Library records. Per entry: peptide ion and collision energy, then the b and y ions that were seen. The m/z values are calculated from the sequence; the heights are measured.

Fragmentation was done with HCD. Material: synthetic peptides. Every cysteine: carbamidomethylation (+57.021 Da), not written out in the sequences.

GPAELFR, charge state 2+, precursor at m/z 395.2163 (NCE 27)
155.081 376 b2
175.119 96 y1
226.119 110 b3
318.179 4 y5^2
322.187 114 y2
355.161 28 b4
366.706 303 y6^2
435.271 287 y3
468.245 5 b5
564.314 436 y4
635.351 999 y5
732.404 11 y6

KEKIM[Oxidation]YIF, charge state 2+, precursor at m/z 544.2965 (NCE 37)
166.086 999 y1
258.145 162 b2
279.170 261 y2
323.683 61 b5^2
386.240 194 b3
405.215 391 b6^2
499.324 187 b4
646.359 373 b5
809.423 654 b6
922.507 99 b7

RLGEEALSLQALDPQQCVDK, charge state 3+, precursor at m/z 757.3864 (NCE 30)
147.113 70 y1
262.140 116 y2
328.672 32 b6^2
361.208 29 y3
385.214 37 b7^2
428.730 117 b8^2
437.708 399 y7^2
456.257 35 b4
485.272 55 b9^2
495.221 64 y8^2
521.239 153 y4
549.301 87 b10^2
551.763 14 y9^2
584.820 257 b11^2
649.297 100 y5
651.311 18 y11^2
656.336 185 b6
769.420 322 b7
777.356 43 y6
856.452 449 b8
874.409 999 y7
969.536 267 b9
989.436 384 y8
1097.595 144 b10
1102.520 206 y9
1168.632 171 b11
1173.557 165 y10
1281.716 38 b12
1301.615 45 y11
1396.743 126 b13

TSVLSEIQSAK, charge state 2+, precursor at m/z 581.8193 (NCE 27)
147.113 57 y1
189.087 384 b2
218.150 31 y2
288.155 484 b3
305.182 139 y3
338.187 5 y6^2
401.239 152 b4
433.241 111 y4
438.245 62 y8^2
487.779 113 y9^2
488.271 72 b5
531.295 22 y10^2
546.325 144 y5
617.314 18 b6
675.367 196 y6
730.398 19 b7
762.399 999 y7
858.457 26 b8
875.483 771 y8
974.552 242 y9
1061.584 31 y10

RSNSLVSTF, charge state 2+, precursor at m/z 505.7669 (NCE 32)
166.086 699 y1
267.134 372 y2
279.653 76 b5^2
329.188 22 b6^2
354.166 49 y3
358.183 37 b3
372.704 28 b7^2
445.215 430 b4
558.299 999 b5
657.368 986 b6
744.400 447 b7
845.448 285 b8

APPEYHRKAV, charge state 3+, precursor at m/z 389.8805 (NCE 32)
118.086 29 y1
169.097 126 b2
189.123 21 y2
305.693 58 y5^2
317.218 29 y3
387.224 166 y6^2
451.746 127 y7^2
473.319 138 y4
490.259 14 b8^2
500.272 999 y8^2
548.799 141 y9^2
610.378 299 y5
773.442 613 y6
902.484 386 y7
999.537 99 y8

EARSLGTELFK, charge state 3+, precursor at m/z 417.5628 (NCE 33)
147.113 885 y1
204.136 62 y3^2
294.181 999 y2
407.265 552 y3
444.220 205 b4
536.308 417 y4
557.304 46 b5
561.319 63 y10^2
614.326 224 b6
694.377 384 y6
715.373 51 b7
844.416 48 b8

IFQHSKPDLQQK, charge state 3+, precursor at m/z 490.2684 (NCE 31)
147.113 184 y1
261.160 185 b2
275.171 109 y2
364.701 294 y6^2
389.218 46 b3
403.230 90 y3
516.314 269 y4
526.277 40 b4
540.793 825 y9^2
604.823 269 y10^2
631.341 140 y5
678.357 999 y11^2
728.394 794 y6
741.404 54 b6
856.489 104 y7
943.521 259 y8
1080.580 101 y9